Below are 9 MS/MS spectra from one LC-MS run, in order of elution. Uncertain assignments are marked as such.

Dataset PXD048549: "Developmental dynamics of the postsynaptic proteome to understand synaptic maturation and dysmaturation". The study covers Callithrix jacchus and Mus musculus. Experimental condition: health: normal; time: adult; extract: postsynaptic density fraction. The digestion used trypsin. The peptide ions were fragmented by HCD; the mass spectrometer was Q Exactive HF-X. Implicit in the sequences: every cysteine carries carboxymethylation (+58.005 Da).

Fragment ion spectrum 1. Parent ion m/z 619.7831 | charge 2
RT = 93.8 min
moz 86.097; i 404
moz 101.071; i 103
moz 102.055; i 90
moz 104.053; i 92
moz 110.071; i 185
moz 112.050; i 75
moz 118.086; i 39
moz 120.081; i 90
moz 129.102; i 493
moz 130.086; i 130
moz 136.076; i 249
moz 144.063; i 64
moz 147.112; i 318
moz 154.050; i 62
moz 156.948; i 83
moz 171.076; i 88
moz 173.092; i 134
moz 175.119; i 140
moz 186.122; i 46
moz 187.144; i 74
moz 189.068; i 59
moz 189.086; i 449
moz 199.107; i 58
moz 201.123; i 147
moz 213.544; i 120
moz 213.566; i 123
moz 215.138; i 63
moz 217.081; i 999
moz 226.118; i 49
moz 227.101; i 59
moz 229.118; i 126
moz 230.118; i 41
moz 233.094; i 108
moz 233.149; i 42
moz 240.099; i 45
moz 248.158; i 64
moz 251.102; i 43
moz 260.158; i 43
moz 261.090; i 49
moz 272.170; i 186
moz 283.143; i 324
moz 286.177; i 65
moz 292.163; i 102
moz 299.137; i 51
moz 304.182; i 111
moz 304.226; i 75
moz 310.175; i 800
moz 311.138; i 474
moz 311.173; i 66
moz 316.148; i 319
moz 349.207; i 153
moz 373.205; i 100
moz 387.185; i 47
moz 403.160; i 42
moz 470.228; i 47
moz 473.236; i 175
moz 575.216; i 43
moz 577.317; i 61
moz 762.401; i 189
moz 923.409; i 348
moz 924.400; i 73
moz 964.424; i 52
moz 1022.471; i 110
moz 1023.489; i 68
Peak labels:
mz,ion
147.112,y1+
248.158,y2+
349.207,y3+
577.317,y5+
762.401,y7+
923.409,y8+
1022.471,y9+
217.081,b2+
316.148,b3+
129.102,y1-H2O+
130.086,y1-NH3+
189.086,a2+
86.097,L/I immonium
101.071,Q immonium
102.055,E immonium
Best candidate: SEVCGQDITTK (confidence 0.99)
Monoisotopic mass: 1237.5496 Da; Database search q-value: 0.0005

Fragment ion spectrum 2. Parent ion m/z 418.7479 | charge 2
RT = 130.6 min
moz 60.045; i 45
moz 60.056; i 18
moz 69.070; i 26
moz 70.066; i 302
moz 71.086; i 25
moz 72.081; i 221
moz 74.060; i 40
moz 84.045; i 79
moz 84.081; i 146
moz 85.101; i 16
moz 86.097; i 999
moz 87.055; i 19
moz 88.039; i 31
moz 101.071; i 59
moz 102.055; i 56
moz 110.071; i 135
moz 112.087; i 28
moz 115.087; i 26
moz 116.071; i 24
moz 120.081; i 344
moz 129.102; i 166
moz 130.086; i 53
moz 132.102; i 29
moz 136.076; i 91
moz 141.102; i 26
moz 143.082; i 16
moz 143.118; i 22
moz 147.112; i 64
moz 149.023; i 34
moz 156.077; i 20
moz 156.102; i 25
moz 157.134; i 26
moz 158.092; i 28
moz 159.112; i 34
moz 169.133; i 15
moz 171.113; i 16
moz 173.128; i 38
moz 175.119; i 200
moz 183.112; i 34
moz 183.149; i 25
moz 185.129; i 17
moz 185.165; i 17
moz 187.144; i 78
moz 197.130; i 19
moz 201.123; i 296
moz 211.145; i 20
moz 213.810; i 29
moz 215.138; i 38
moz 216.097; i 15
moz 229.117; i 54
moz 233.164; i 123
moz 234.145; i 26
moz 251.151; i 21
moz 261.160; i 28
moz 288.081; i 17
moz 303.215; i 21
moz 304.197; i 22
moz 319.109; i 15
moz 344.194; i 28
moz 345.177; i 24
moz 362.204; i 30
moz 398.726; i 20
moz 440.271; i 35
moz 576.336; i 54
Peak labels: none made
Best candidate: no confident match

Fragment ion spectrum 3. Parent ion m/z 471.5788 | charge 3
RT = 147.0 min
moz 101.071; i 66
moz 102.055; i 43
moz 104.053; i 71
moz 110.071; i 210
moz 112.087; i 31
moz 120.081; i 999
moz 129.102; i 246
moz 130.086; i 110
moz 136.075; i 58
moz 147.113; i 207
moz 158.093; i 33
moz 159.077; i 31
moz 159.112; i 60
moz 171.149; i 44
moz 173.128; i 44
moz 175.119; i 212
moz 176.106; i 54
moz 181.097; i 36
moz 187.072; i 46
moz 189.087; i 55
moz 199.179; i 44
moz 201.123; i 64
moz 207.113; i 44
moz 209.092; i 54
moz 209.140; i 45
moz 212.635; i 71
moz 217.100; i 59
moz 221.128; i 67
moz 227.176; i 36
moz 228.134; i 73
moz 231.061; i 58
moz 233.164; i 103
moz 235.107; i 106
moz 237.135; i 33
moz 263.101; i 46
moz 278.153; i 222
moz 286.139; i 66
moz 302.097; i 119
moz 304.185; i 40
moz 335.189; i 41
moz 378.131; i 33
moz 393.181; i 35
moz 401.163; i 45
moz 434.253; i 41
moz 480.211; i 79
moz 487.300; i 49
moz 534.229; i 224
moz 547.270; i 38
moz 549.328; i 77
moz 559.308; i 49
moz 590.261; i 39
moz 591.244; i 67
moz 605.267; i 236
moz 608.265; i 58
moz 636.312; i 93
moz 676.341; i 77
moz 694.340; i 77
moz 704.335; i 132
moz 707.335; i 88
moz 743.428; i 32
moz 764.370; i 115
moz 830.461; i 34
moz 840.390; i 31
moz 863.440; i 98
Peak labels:
mz,ion
147.113,y1+
278.153,y2+
393.181,y3+
129.102,y1-H2O+
130.086,y1-NH3+
233.164,a2+
104.053,M immonium
110.071,H immonium
120.081,F immonium
Best candidate: FIHVSHLNADMK at M+1 (confidence 0.30)

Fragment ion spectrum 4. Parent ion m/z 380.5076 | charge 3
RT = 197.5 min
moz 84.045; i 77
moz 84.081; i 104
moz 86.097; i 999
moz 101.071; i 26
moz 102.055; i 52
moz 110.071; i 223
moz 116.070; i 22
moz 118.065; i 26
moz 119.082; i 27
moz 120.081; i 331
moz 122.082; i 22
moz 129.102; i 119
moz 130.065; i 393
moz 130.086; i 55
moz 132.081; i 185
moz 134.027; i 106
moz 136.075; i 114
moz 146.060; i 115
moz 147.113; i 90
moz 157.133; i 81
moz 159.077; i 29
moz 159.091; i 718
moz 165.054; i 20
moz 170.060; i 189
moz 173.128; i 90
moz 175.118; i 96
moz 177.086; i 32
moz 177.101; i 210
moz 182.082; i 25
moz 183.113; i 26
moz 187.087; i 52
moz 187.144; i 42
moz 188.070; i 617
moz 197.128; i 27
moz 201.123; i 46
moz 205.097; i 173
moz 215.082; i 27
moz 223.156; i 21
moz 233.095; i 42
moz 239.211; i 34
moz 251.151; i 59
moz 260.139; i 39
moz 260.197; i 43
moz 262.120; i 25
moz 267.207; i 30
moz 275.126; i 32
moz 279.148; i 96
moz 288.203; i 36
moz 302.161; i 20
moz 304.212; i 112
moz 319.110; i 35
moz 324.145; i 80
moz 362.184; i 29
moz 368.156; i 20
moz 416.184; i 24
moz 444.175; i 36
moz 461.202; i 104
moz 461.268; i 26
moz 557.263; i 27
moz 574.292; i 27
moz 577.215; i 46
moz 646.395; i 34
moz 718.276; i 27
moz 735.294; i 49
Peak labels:
mz,ion
205.097,y1+
324.145,b2+
461.202,b3+
574.292,b4+
735.294,b5+
368.156,b5++
187.087,y1-H2O+
86.097,L/I immonium
110.071,H immonium
159.091,W immonium
Best candidate: WHHICVTW (confidence 0.75)

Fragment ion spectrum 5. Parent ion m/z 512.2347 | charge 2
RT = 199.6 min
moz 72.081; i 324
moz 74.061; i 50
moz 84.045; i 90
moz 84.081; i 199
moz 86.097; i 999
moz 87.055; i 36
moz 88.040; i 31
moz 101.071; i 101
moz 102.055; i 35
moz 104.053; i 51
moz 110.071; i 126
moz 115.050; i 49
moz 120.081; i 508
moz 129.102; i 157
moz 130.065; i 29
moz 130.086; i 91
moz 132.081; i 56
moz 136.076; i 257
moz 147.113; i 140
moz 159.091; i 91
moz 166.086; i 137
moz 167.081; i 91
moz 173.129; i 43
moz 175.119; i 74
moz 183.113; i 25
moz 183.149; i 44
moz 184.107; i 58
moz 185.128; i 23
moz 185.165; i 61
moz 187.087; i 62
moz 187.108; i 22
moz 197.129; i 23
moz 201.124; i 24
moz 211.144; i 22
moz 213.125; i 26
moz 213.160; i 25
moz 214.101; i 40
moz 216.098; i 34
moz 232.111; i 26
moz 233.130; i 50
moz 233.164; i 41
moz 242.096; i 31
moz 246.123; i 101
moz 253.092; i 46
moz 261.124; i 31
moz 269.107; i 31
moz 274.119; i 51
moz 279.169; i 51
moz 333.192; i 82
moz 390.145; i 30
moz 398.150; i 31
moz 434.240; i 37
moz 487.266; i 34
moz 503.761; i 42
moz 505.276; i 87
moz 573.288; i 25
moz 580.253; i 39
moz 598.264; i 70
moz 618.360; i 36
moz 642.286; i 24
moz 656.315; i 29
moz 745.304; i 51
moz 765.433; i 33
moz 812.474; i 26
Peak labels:
mz,ion
166.086,y1+
279.169,y2+
269.107,b2+
398.150,b3+
598.264,b5+
745.304,b6+
580.253,b5-H2O+
84.045,E-H2O immonium
86.097,L/I immonium
102.055,E immonium
104.053,M immonium
110.071,H immonium
120.081,F immonium
Best candidate: MHESLM(+15.99)LF (confidence 0.60)

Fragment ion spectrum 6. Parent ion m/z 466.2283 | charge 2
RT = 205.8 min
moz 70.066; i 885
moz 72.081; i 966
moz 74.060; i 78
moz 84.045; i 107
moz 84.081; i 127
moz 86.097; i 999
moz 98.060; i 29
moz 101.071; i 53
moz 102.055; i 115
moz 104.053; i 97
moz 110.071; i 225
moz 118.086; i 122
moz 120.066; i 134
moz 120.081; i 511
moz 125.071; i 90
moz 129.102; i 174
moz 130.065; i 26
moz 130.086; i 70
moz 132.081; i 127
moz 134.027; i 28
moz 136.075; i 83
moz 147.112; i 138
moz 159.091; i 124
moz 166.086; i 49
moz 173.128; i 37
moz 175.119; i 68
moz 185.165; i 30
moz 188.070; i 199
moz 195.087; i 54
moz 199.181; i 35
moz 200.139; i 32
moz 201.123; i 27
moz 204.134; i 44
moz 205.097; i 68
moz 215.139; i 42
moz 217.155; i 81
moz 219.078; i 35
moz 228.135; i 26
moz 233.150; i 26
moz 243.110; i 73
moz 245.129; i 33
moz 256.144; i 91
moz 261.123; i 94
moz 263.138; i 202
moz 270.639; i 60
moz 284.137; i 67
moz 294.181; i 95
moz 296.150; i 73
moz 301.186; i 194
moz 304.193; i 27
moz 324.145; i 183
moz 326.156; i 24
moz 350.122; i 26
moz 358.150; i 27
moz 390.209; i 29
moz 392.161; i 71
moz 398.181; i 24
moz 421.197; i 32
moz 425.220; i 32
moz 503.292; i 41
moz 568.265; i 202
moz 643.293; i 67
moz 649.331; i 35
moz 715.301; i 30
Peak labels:
mz,ion
118.086,y1+
217.155,y2+
324.145,b2+
421.197,b3+
568.265,b4+
715.301,b5+
358.150,b5++
296.150,a2+
245.129,int. PF
256.144,int. WP-CO
284.137,int. WP
392.161,int. PFM(+15.99)
70.066,P immonium
72.081,V immonium
104.053,M immonium
110.071,H immonium
120.081,F immonium
159.091,W immonium
Best candidate: HWPFM(+15.99)VV (confidence 0.50)

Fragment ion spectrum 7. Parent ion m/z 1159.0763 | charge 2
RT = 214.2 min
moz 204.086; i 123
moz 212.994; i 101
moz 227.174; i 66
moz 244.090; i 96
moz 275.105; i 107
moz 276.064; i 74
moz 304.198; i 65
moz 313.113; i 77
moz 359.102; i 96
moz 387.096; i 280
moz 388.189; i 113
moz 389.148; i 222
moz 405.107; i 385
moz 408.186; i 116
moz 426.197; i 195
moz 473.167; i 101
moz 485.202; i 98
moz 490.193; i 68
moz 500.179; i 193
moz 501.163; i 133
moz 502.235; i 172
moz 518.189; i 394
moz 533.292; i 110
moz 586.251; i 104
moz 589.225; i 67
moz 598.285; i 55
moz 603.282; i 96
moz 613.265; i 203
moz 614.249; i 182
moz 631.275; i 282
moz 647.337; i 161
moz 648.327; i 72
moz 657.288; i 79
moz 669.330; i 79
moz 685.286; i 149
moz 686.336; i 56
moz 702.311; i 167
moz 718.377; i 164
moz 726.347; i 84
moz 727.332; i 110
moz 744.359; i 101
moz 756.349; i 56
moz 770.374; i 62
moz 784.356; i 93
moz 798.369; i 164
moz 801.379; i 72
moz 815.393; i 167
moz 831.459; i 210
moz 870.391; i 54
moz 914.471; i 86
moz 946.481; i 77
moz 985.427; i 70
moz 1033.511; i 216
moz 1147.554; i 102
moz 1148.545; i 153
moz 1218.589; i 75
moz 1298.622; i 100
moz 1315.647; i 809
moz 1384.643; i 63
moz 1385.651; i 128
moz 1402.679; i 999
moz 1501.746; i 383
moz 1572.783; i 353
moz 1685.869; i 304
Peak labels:
mz,ion
533.292,y5+
647.337,y6+
718.377,y7+
831.459,y8+
946.481,y9+
1033.511,y10+
1147.554,y11+
1218.589,y12+
1315.647,y13+
1402.679,y14+
1501.746,y15+
1572.783,y16+
1685.869,y17+
244.090,b2+
405.107,b3+
518.189,b4+
631.275,b5+
744.359,b6+
815.393,b7+
914.471,b8+
1298.622,y13-NH3+
1385.651,y14-NH3+
387.096,b3-H2O+
500.179,b4-H2O+
501.163,b4-NH3+
613.265,b5-H2O+
614.249,b5-NH3+
726.347,b6-H2O+
727.332,b6-NH3+
798.369,b7-NH3+
490.193,a4+
603.282,a5+
227.174,int. LI
275.105,int. CL
276.064,int. NC
388.189,int. CLI
389.148,int. NCL
485.202,int. PANSD
502.235,int. NCLI
598.285,int. PANSDL
Best candidate: ENCLILAVSPANSDLANSDALK at M+1 (confidence 0.99)
Monoisotopic mass: 2315.1315 Da; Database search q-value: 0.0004

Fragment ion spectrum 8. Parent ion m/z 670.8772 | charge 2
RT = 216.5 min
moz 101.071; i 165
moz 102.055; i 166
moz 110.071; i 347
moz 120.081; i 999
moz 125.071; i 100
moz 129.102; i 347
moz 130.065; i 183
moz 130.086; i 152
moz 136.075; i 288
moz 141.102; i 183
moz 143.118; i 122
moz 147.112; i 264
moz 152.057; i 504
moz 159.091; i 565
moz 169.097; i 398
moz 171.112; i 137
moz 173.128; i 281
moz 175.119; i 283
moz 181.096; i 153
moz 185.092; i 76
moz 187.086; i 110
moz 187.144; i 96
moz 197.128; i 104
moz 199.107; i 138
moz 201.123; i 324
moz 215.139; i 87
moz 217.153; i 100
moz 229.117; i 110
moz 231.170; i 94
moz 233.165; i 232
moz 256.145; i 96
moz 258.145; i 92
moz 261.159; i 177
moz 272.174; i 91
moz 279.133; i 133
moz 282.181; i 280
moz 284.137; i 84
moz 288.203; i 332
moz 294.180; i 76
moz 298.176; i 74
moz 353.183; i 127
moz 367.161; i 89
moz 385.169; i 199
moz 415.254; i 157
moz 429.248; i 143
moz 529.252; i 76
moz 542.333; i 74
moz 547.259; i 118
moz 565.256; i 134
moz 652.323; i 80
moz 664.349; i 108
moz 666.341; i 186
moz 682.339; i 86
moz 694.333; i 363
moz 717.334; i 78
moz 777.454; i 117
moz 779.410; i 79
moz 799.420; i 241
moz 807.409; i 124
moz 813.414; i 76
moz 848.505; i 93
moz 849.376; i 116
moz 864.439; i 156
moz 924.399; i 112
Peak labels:
mz,ion
217.153,y2+
415.254,y4+
799.420,y8+
261.159,b2+
429.248,b4+
542.333,b5+
233.165,a2+
102.055,E immonium
120.081,F immonium
Best candidate: IFPAIPGTEPTVV (confidence 0.70)

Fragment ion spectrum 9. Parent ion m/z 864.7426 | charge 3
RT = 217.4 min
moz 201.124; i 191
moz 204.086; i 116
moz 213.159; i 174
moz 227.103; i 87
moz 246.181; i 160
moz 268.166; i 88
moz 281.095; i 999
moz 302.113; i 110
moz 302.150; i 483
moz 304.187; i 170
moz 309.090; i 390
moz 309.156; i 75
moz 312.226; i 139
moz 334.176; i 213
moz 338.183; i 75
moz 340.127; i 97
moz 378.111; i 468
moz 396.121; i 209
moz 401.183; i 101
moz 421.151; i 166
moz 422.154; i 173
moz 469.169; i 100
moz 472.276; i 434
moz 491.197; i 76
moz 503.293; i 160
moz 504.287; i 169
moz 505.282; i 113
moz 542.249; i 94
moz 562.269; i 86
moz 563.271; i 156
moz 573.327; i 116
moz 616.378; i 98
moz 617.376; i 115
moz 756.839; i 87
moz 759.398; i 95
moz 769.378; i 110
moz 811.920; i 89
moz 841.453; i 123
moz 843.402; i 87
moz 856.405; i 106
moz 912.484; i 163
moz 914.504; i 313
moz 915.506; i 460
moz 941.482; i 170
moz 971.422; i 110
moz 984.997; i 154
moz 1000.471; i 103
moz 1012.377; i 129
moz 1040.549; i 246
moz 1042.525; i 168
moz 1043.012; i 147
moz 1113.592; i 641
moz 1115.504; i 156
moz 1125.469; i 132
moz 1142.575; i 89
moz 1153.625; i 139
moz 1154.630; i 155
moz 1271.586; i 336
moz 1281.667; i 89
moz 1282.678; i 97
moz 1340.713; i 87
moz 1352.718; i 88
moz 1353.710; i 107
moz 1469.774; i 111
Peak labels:
mz,ion
246.181,y2+
472.276,y4+
573.327,y5+
759.398,y6+
1113.592,y9+
1340.713,y11+
1469.774,y12+
941.482,y16++
984.997,y17++
1042.525,y18++
1142.575,y20++
309.090,b2+
396.121,b3+
378.111,b3-H2O+
491.197,b4-H2O+
281.095,a2+
542.249,int. PDSLE
Best candidate: CFSIDSPDSLENIPEKWTPEVK (confidence 0.99)
Monoisotopic mass: 2591.2101 Da; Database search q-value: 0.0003